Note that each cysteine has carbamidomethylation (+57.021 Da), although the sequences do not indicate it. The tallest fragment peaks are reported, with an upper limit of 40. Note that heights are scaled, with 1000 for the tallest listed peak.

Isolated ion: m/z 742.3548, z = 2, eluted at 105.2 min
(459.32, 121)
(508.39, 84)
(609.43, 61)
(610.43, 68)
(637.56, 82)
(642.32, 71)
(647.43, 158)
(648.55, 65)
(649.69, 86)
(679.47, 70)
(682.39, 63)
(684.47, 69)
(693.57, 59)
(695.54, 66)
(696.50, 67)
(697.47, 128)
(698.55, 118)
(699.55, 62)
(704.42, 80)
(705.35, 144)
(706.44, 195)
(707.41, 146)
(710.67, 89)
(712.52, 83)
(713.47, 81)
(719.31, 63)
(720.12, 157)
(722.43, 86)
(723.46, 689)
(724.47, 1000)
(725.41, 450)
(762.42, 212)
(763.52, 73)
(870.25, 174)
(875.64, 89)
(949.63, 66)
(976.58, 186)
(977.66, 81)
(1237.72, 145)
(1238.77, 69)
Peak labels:
* 459.32 = y4
* 647.43 = y6
* 762.42 = y7
* 875.64 = y8
* 976.58 = y9
* 1237.72 = y11
* 508.39 = b4
* 609.43 = b5
* 722.43 = b6
* 610.43 = y11-H2O^2
* 704.42 = b6-H2O
* 705.35 = b6-NH3
* 648.55 = y6 iso1
* 763.52 = y7 iso1
* 977.66 = y9 iso1
* 1238.77 = y11 iso1
Top candidate: VM[+15.9949]NFTIDGMGNLR
Reliability: 99%
Formula: C62H102N18O20S2
Calculated mass: 1482.6959 Da
Error: -0.6 ppm
Explained intensity: 29%
Backbone bonds with an ion: 6 of 12
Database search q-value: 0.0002
Protein match: Delta-sarcoglycan (SGCD, Q92629)
Residues: 58-70
Organism: Homo sapiens
Observed mass: 1482.695 Da
Order not shown by the fragments: V1-M2, N3-F4, G8-M9, G10-R13

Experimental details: Sample: Homo sapiens. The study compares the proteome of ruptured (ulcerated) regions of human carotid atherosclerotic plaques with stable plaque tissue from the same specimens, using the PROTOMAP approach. Conditions of this sample: material: carotid atherosclerotic plaque tissue; clinical group: carotid atherosclerosis; method: SDS-PAGE in-gel tryptic digest, label-free LC-MS/MS; fraction: gel band 15. The enzyme used for digestion was trypsin. For these spectra the fragmentation method was CID. Low-resolution MS/MS; allow 0.5 m/z on fragment masses.